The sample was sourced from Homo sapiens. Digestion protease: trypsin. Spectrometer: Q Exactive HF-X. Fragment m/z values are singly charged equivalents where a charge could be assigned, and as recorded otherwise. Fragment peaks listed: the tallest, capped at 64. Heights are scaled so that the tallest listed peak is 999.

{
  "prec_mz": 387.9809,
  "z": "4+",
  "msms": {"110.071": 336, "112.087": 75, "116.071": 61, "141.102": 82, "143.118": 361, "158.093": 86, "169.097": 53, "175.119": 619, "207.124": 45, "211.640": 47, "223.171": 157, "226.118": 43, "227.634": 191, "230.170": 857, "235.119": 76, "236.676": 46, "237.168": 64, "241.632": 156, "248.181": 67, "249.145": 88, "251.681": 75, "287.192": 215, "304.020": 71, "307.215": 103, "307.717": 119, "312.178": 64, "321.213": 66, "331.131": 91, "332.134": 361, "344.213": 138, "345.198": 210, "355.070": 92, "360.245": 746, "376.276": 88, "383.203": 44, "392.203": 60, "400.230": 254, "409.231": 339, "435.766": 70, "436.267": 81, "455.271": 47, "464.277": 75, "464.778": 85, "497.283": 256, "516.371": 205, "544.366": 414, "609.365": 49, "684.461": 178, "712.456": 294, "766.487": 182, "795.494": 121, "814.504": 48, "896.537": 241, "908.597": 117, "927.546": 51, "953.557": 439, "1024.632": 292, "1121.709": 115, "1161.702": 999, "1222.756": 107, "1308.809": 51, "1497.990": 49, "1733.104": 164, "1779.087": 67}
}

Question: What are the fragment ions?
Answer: 175.12: y1 +R; 400.23: y3 +PQ; 497.28: y4 +P; 249.15: y4 2+; 345.20: b1 +(+229.16)-N(+0.98); 241.63: b2 2+ +H; 896.54: b4 +K(+229.16)G; 953.56: b5 +G; 158.09: y1-NH3; 383.20: y3-NH3; 609.37: int(HK(+229.16)GG); 110.07: imm(H); 112.09: imm(R-NH3); 230.17: tag ion

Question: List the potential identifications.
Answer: (+229.16)-N(+0.98)HK(+229.16)GGVPPQR (0.95)